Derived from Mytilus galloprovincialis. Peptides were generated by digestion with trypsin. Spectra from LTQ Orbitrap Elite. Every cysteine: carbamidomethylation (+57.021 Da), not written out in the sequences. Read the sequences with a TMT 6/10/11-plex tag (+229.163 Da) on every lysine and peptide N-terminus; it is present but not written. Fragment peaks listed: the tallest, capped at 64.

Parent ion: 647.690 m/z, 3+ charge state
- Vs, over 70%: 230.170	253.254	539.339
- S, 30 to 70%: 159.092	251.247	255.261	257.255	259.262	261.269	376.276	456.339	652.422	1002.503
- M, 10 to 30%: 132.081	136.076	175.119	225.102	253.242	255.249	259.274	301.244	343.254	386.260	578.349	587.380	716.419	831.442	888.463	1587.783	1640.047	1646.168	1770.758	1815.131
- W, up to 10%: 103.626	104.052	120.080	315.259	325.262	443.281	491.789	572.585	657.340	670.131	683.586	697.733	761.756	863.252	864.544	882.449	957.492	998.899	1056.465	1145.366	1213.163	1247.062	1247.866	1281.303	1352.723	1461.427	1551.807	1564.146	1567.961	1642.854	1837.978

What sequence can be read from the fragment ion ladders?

Precursor m/z 647.690, charge 3+, neutral mass 1940.048 Da.

y series, reading in from the C-terminus, initial value water plus a proton (19.018):
y1 376.276: +357.258 = K(+229.16)
y2 539.339: +163.063 = Y
y3 652.422: +113.083 = L/I
Beyond the last y ion, up to the whole peptide (MH+): 1288.63 = a gap, not read here

Starting from a proton (1.007), the b series reads from the N-terminus:
b1 343.254: +342.247 = L/I with the terminal +229.16
b2 456.339: +113.085 = L/I
b3 587.380: +131.041 = M
b4 716.419: +129.039 = E
b5 831.442: +115.023 = D
b6 888.463: +57.021 = G
b7 1002.503: +114.040 = N

The complement of y 652.422 lies 287.14 from b 1002.503: a mass that would fit M + R, or T + W

Putting the steps together: LLMEDGN(287.14 Da)LYK. This is not a full sequence. L = Leu or Ile.

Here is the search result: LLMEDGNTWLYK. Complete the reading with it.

TW weighs 287.127, for the gap of 287.14.
Whole peptide: calculated 1940.048 Da, measured 1940.048.

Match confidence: 99%
Assigned peaks:
y1 376.276
y2 539.339
y3 652.422
b1 343.254
b2 456.339
b3 587.380
b4 716.419
b5 831.442
b6 888.463
b7 1002.503
a1 315.259
imm(M) 104.052
imm(Y) 136.076
imm(W) 159.092
intact tag 230.170